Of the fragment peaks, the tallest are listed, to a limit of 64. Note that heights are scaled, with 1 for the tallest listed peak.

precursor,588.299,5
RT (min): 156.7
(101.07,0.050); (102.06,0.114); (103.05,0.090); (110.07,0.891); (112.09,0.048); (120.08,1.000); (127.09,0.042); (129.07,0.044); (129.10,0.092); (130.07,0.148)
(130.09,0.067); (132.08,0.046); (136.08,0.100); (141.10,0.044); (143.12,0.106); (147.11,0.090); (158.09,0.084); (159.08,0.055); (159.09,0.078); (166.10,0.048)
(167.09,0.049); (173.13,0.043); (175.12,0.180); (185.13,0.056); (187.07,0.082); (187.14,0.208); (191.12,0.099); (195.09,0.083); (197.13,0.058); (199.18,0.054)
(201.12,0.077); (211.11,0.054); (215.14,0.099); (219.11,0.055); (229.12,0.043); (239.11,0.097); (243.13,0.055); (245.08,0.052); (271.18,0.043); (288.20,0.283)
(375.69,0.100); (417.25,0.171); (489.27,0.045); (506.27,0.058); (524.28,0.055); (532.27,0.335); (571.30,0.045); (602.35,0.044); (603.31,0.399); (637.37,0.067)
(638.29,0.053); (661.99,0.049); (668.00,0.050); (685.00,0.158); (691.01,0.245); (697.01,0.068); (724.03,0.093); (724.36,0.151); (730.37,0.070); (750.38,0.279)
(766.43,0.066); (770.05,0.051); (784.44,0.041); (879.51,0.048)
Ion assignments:
- y1 +R, 175.12
- y2 +I, 288.20
- y3 +E, 417.25
- y4 +D, 532.27
- y5 +A, 603.31
- y6 +F, 750.38
- y6++, 375.69
- b2 +HT, 239.11
- b5 +ATI, 524.28
- b6 +I, 637.37
- b7 +F, 784.44
- b19+++, 668.00
- b20+++ +S, 697.01
- y1-NH3, 158.09
- y2-NH3, 271.18
- b5-H2O, 506.27
- b7-H2O, 766.43
- b8-H2O, 879.51
- TG internal, 159.08
- HG-CO internal, 167.09
- AD internal, 187.07
- TI-CO internal, 187.14
- FA-CO internal, 191.12
- HG internal, 195.09
- TI-H2O internal, 197.13
- TI internal, 215.14
- FA internal, 219.11
- EI internal, 243.13
- DE internal, 245.08
- imm. E, 102.06
- imm. H, 110.07
- imm. R-NH3, 112.09
- imm. F, 120.08
- imm. W, 159.09
Best candidate: HTATIIFLHGLGDTGHGWSSVFADEIR [0.90]
Modified residues: none; Elemental formula: C133H197N37O39; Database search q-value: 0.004; Source protein: palmitoyl-protein hydrolase (Bma-ath-1, A0A1I9GCZ8); Taxon: Brugia malayi; Neutral mass: 2936.459 Da; Residues the ladder does not order: H1-T2, A3-I5, L8-S19

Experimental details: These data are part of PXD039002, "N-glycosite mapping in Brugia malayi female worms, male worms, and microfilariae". The sample derives from Brugia malayi. Enzyme: trypsin. Fragmentation was carried out by HCD, with Q Exactive as the instrument.